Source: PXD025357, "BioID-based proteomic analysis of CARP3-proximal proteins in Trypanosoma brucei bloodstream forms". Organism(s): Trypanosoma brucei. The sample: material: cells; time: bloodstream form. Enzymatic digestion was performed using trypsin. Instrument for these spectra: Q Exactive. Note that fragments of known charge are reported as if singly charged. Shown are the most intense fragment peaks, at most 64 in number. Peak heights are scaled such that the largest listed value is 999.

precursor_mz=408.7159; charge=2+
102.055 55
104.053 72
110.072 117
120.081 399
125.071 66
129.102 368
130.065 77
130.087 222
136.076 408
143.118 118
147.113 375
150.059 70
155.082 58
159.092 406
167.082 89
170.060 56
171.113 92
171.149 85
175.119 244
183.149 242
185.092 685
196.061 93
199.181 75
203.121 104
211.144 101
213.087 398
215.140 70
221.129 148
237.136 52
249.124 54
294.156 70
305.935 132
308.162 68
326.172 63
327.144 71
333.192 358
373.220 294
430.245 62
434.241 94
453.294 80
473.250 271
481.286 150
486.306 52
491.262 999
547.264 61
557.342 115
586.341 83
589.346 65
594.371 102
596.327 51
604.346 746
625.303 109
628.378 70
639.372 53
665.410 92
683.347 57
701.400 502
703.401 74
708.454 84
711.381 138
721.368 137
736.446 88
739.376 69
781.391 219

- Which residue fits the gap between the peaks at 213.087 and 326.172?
  They sit 113.085 apart, and that matches leucine or isoleucine (L/I) (residue mass 113.084).

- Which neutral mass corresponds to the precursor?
  With 1.00728 as the proton mass, (m/z − 1.00728) × 2 = 815.417 Da.

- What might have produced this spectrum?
  1. DPLGTWK | 0.99

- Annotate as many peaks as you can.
  147.113 y1 +K; 333.192 y2 +W; 434.241 y3 +T; 491.262 y4 +G; 604.346 y5 +L; 701.400 y6 +P; 213.087 b2 +DP; 326.172 b3 +L; 129.102 y1-H2O; 130.087 y1-NH3; 473.250 y4-H2O; 586.341 y5-H2O; 308.162 b3-H2O; 185.092 a2; 143.118 internal LG-CO; 171.113 internal LG; 183.149 internal PL-CO; 211.144 internal PL; 159.092 W immonium

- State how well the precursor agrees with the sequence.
  The calculated m/z equals 408.7162; accordingly, the error equals -0.6 ppm.

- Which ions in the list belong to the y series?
  y1, y2, y3, y4, y5 and y6.